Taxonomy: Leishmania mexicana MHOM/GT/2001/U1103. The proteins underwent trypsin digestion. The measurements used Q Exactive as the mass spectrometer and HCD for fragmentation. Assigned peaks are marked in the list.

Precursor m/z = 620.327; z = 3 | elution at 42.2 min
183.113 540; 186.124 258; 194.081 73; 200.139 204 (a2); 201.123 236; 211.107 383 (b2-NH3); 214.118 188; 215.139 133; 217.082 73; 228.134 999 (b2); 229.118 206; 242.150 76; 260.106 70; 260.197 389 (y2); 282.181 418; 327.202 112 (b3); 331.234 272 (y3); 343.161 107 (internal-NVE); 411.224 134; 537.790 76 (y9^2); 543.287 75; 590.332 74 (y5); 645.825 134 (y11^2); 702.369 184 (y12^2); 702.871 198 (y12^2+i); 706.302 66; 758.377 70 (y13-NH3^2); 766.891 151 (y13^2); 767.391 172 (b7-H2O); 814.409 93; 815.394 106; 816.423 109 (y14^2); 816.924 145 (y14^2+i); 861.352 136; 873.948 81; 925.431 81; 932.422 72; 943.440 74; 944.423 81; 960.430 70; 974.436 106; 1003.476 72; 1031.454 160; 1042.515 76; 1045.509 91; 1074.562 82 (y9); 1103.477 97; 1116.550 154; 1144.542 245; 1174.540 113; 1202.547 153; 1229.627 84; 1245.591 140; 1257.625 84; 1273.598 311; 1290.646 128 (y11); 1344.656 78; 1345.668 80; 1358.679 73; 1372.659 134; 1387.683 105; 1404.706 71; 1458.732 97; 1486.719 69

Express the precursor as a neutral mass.
Neutral mass: 1857.959 Da; formula: (m/z − 1.00728) × 3.

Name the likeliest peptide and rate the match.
{"LNVELSEARQEC(cam)VALK": "99%"}

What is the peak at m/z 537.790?
Peak m/z 537.790 -> y9^2: the last 9 residues (ARQECVALK), charge 2+.